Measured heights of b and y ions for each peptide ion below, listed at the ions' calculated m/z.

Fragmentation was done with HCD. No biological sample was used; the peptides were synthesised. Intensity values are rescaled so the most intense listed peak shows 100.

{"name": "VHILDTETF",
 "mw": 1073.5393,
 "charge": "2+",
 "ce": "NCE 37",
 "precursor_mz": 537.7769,
 "peak_list": [[166.086,100,"y1"],[237.135,71,"b2"],[267.134,31,"y2"],[350.219,58,"b3"],[463.303,10,"b4"],[578.330,14,"b5"],[679.377,11,"b6"],[808.420,8,"b7"],[909.468,2,"b8"]]}

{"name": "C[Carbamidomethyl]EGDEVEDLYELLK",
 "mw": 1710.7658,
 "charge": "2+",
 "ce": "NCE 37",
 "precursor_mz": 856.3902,
 "peak_list": [[147.113,43,"y1"],[260.197,50,"y2"],[290.081,100,"b2"],[347.102,48,"b3"],[373.281,39,"y3"],[462.129,42,"b4"],[502.324,41,"y4"],[591.172,14,"b5"],[665.387,35,"y5"],[690.240,5,"b6"],[778.471,25,"y6"],[819.283,3,"b7"],[893.498,24,"y7"],[934.309,9,"b8"],[1022.540,35,"y8"],[1047.394,5,"b9"],[1121.609,19,"y9"],[1250.651,8,"y10"],[1365.678,3,"y11"],[1422.700,15,"y12"]]}

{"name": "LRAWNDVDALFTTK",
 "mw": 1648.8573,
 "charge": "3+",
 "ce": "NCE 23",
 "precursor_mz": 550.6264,
 "peak_list": [[248.160,2,"y2"],[270.192,2,"b2"],[305.184,1,"y5(2+)"],[321.180,3,"b5(2+)"],[340.703,2,"y6(2+)"],[349.208,4,"y3"],[378.693,39,"b6(2+)"],[398.216,3,"y7(2+)"],[428.227,16,"b7(2+)"],[447.750,3,"y8(2+)"],[485.741,9,"b8(2+)"],[496.277,19,"y4"],[521.259,5,"b9(2+)"],[527.309,4,"b4"],[577.801,1,"b10(2+)"],[609.361,14,"y5"],[641.352,5,"b5"],[680.398,17,"y6"],[756.379,63,"b6"],[795.425,100,"y7"],[855.447,5,"b7"],[894.493,5,"y8"],[970.474,3,"b8"],[1009.520,2,"y9"],[1041.511,4,"b9"]]}